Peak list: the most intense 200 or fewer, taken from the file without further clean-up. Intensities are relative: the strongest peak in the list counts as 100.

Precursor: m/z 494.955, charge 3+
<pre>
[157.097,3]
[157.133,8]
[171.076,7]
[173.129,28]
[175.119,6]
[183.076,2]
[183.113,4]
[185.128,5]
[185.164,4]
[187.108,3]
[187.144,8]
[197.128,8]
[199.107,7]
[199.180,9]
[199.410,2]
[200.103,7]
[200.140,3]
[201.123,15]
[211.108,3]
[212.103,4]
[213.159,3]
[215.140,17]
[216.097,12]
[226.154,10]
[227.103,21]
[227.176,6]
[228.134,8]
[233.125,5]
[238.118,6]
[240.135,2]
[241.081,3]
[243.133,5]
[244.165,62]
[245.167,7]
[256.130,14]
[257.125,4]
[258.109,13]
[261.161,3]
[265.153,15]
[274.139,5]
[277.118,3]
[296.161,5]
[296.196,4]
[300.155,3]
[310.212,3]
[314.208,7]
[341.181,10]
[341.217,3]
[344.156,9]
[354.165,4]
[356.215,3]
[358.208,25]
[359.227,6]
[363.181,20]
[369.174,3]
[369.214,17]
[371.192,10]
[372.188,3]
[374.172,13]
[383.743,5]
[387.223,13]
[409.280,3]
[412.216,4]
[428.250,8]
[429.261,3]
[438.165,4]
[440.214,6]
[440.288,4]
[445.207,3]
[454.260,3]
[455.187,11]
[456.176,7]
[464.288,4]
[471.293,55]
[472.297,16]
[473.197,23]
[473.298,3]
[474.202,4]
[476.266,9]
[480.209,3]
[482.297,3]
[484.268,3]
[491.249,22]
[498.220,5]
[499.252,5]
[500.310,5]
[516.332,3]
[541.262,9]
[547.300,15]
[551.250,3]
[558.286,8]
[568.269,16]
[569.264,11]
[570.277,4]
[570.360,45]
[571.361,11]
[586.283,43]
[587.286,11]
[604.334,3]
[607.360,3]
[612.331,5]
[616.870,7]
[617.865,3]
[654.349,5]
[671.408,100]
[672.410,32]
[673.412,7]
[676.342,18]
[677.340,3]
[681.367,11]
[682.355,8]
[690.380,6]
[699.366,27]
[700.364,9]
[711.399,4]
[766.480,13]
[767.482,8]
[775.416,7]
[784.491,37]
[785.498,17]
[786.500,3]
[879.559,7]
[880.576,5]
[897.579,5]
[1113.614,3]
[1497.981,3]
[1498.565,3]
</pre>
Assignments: 173.13 int(TV-CO), 183.11 int(TV-H2O), 185.16 int(VL-CO), 187.14 int(LT-CO), 197.13 int(LT-H2O), 199.18 int(LL-CO), 200.10 int(AQ), 200.14 int(LN-CO), 201.12 int(TV), 212.10 int(NP), 213.16 int(VL), 215.14 int(LT), 216.10 b3, 226.15 y2-H2O, 227.18 int(LL), 228.13 int(LN), 243.13 int(EL), 244.17 y2, 245.17 y2 M+1, 257.13 int(GAQ), 258.11 int(QE), 296.20 int(LTV-H2O), 314.21 int(LTV), 341.18 y3-NH3, 344.16 b4, 356.22 int(ELL), 358.21 y3, 371.19 int(QEL), 383.74 y7-H2O^2, 428.25 int(TVLN), 440.29 y8-H2O^2, 445.21 a5, 454.26 y4-NH3, 455.19 b5-H2O, 456.18 b5-NH3, 471.29 y4, 472.30 y4 M+1, 473.20 b5, 473.30 y4 M+2, 474.20 b5 M+1, 558.29 a6, 568.27 b6-H2O, 570.36 y5, 571.36 y5 M+1, 586.28 b6, 587.29 b6 M+1, 671.41 y6, 672.41 y6 M+1, 673.41 y6 M+2, 699.37 b7, 700.36 b7 M+1, 766.48 y7-H2O, 767.48 y7-H2O M+1, 784.49 y7, 785.50 y7 M+1, 786.50 y7 M+2, 879.56 y8-H2O, 897.58 y8
Leading candidate: SGAQELLLTVLNPK (99%)
PTMs: none | Molecular formula: C66H115N17O21 | Monoisotopic mass: 1481.8453 Da | Share of listed intensity explained: 66% | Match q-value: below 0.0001 | Taxon: Aquifex aeolicus | Precursor neutral mass: 1481.843 Da | Order not shown by the fragments: S1-A3, P13-K14
Probable co-eluting peptide: ALLNAEVVEALGMR [z=3] - 175.12 y1, 185.13 b2, 363.18 y3, 476.27 y4, 547.30 y5, 612.33 b6, 676.34 y6, 711.40 b7, 775.42 y7

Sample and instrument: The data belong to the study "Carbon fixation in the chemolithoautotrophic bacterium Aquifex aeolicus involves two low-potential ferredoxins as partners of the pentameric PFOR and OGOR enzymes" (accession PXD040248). Source organism: Aquifex aeolicus. Experimental condition: strain: VF5; material: cells; medium: SME mineral medium with thiosulfate under H2/CO2; time: late exponential phase; extract: total protein extract (5% SDS), S-Trap digestion. Proteins were digested with trypsin. Instrument and fragmentation method: Q Exactive, HCD.